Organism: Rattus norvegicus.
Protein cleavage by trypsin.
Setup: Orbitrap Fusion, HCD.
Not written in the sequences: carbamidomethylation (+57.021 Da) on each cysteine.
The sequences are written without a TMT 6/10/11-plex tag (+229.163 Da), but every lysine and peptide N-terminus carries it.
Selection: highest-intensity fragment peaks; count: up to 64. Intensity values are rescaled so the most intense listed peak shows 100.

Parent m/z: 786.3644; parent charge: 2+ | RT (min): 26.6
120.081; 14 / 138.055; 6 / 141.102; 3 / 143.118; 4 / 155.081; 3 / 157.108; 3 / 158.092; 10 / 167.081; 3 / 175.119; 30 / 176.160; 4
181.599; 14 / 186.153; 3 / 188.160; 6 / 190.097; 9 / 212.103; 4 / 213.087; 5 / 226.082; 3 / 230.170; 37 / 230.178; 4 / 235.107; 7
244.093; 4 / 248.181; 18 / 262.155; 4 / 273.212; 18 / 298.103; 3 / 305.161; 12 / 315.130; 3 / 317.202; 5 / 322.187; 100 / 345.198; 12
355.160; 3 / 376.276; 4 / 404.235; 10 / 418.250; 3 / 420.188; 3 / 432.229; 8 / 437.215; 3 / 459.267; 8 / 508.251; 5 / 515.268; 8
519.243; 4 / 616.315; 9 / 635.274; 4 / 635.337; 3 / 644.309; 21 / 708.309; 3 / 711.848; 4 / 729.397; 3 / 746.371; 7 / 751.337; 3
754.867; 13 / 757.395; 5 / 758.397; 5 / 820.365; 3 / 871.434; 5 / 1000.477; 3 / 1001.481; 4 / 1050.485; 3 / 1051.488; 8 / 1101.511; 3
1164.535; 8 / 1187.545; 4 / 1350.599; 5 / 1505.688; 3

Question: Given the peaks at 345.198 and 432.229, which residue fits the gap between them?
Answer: A residue mass of 87.032, that of serine (S), matches the observed gap of 87.031.

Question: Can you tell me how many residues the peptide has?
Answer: 11 residues long.

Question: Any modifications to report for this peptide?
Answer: Yes, record oxidation on M3.

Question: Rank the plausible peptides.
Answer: DSM[Oxidation]EINEADFR (confidence 99%)

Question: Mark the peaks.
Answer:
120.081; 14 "imm F" / 138.055; 6 "unassigned" / 141.102; 3 "unassigned" / 143.118; 4 "unassigned" / 155.081; 3 "unassigned" / 157.108; 3 "y1-H2O" / 158.092; 10 "y1-NH3" / 167.081; 3 "unassigned" / 175.119; 30 "y1" / 176.160; 4 "unassigned"
181.599; 14 "unassigned" / 186.153; 3 "unassigned" / 188.160; 6 "unassigned" / 190.097; 9 "unassigned" / 212.103; 4 "unassigned" / 213.087; 5 "unassigned" / 226.082; 3 "int(NE-H2O)" / 230.170; 37 "intact tag" / 230.178; 4 "unassigned" / 235.107; 7 "unassigned"
244.093; 4 "int(NE)" / 248.181; 18 "unassigned" / 262.155; 4 "unassigned" / 273.212; 18 "unassigned" / 298.103; 3 "unassigned" / 305.161; 12 "y2-NH3" / 315.130; 3 "int(NEA)" / 317.202; 5 "a1" / 322.187; 100 "y2" / 345.198; 12 "b1"
355.160; 3 "unassigned" / 376.276; 4 "unassigned" / 404.235; 10 "a2" / 418.250; 3 "unassigned" / 420.188; 3 "y3-NH3" / 432.229; 8 "b2" / 437.215; 3 "y3" / 459.267; 8 "unassigned" / 508.251; 5 "y4" / 515.268; 8 "b3-CH4SO"
519.243; 4 "unassigned" / 616.315; 9 "unassigned" / 635.274; 4 "unassigned" / 635.337; 3 "unassigned" / 644.309; 21 "b4-CH4SO" / 708.309; 3 "b4" / 711.848; 4 "unassigned" / 729.397; 3 "unassigned" / 746.371; 7 "unassigned" / 751.337; 3 "y6"
754.867; 13 "unassigned" / 757.395; 5 "b5-CH4SO" / 758.397; 5 "unassigned" / 820.365; 3 "unassigned" / 871.434; 5 "b6-CH4SO" / 1000.477; 3 "b7-CH4SO" / 1001.481; 4 "unassigned" / 1050.485; 3 "unassigned" / 1051.488; 8 "unassigned" / 1101.511; 3 "unassigned"
1164.535; 8 "unassigned" / 1187.545; 4 "unassigned" / 1350.599; 5 "unassigned" / 1505.688; 3 "unassigned"

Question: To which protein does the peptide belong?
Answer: ARFGEF family member 3 (Arfgef3, A0A8I5ZMK5), residues 470 to 480; the same sequence is also encoded elsewhere (other genes: 1).

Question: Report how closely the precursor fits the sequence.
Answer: We calculate m/z 786.3641, so the error is +0.4 ppm.

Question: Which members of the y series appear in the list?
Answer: y1, y2, y3, y4 and y6.

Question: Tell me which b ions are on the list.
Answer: b1, b2 and b4.